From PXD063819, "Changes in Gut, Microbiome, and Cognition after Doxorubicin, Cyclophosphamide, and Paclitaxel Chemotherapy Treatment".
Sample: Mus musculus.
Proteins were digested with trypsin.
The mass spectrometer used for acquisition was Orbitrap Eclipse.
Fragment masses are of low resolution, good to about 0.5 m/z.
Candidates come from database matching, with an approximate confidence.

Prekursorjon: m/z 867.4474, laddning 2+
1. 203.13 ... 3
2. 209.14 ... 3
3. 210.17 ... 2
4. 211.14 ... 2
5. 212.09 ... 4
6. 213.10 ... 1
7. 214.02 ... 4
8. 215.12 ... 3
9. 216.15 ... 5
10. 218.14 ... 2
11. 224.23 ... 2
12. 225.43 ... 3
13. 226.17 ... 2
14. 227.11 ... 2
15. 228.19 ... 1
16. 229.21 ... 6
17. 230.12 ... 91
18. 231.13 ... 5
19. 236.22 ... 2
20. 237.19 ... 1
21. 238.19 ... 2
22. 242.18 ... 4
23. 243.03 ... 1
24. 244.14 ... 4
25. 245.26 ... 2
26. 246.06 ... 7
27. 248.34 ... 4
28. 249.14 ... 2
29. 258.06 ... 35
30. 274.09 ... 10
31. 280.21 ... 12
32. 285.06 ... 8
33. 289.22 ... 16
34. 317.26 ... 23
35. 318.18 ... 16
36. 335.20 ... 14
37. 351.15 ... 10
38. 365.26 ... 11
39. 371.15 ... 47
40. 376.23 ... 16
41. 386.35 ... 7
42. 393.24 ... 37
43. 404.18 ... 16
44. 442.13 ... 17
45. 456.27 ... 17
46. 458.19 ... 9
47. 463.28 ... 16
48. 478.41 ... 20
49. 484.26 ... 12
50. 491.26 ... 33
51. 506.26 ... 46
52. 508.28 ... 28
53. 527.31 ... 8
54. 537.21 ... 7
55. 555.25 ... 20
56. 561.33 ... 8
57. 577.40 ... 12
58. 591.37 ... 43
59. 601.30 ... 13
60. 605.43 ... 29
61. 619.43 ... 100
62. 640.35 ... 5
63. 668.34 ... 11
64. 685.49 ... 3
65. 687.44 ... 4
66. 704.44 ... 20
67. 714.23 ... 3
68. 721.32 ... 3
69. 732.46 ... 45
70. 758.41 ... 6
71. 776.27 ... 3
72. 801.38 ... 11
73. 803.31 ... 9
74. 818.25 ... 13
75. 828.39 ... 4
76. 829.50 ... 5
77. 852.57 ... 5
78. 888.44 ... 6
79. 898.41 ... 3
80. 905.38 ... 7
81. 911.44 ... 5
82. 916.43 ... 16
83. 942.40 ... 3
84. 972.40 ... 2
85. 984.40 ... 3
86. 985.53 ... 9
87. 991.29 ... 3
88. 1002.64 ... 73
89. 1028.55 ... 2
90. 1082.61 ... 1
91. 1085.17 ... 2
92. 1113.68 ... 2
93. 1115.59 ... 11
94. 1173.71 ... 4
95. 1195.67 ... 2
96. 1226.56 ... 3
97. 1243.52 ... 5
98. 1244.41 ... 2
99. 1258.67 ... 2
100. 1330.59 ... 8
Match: [+229.1629]-SSSQIPSPC[+57.0215]LIC[+57.0215]R - 99%
Mods: a TMT 6/10/11-plex tag on the N-terminus, carbamidomethylation on C9 and carbamidomethylation on C12; Theoretical neutral mass: 1732.8803 Da; Error: -0.0 ppm; Bonds covered: 10 of 12; Source protein: Glyoxalase domain-containing protein 5 (Glod5, Q9D8I3); Protein's organism: Mus musculus
Marked peaks:
* 289.22 = a1+
* 317.26 = b1+
* 335.20 = y2+
* 376.23 = a2+
* 386.35 = b2-H2O+
* 404.18 = b2+
* 463.28 = a3+
* 491.26 = b3+
* 561.33 = y4+
* 591.37 = a4+
* 601.30 = b4-H2O+
* 619.43 = b4+
* 704.44 = a5+ or y5-NH3+
* 721.32 = y5+
* 732.46 = b5+
* 818.25 = y6+
* 829.50 = b6+
* 898.41 = b7-H2O+
* 905.38 = y7+
* 916.43 = b7+
* 984.40 = y8-H2O+
* 985.53 = y8-NH3+ or a8+
* 1002.64 = y8+
* 1115.59 = y9+
* 1173.71 = b9+
* 1226.56 = y10-NH3+
* 1243.52 = y10+
* 1244.41 = y10+ M+1
* 1330.59 = y11+